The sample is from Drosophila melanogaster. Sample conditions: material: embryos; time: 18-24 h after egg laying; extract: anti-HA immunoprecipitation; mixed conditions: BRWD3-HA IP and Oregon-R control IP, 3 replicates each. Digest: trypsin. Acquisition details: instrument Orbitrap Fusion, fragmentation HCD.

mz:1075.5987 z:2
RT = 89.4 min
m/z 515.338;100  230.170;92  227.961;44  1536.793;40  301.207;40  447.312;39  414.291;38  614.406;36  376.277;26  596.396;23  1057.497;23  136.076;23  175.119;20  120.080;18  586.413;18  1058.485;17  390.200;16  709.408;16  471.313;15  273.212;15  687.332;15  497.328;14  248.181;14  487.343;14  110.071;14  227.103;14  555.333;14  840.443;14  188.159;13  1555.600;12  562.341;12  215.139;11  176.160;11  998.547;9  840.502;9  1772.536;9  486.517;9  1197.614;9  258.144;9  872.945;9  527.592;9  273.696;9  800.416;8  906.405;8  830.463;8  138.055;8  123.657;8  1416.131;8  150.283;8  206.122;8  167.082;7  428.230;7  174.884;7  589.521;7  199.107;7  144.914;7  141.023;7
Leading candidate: (tmt)-ALTVPELTQQMFDAK(tmt), near certain, 99%
Molecular formula: C91[13C]8H162N20[15N]2O28S
Precursor error: -1.4 ppm
Matched intensity: 59%
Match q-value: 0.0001
Neutral mass: 2149.183 Da
Marked peaks:
m/z 515.338;100(b3)  230.170;92(whole tag)  227.961;44(?)  1536.793;40(y11)  301.207;40(b1)  447.312;39(y2)  414.291;38(b2)  614.406;36(b4)  376.277;26(y1)  596.396;23(b4-H2O)  1057.497;23(?)  136.076;23(?)  175.119;20(?)  120.080;18(imm F)  586.413;18(a4)  1058.485;17(?)  390.200;16(?)  709.408;16(y4)  471.313;15(?)  273.212;15(a1)  687.332;15(?)  497.328;14(b3-H2O)  248.181;14(?)  487.343;14(a3)  110.071;14(?)  227.103;14(internal PE)  555.333;14(?)  840.443;14(y5)  188.159;13(?)  1555.600;12(?)  562.341;12(y3)  215.139;11(internal LT)  176.160;11(?)  998.547;9(?)  840.502;9(b6)  1772.536;9(?)  486.517;9(?)  1197.614;9(y8)  258.144;9(?)  872.945;9(?)  527.592;9(?)  273.696;9(?)  800.416;8(?)  906.405;8(?)  830.463;8(?)  138.055;8(?)  123.657;8(?)  1416.131;8(?)  150.283;8(?)  206.122;8(?)  167.082;7(?)  428.230;7(?)  174.884;7(?)  589.521;7(?)  199.107;7(internal PE-CO)  144.914;7(?)  141.023;7(?)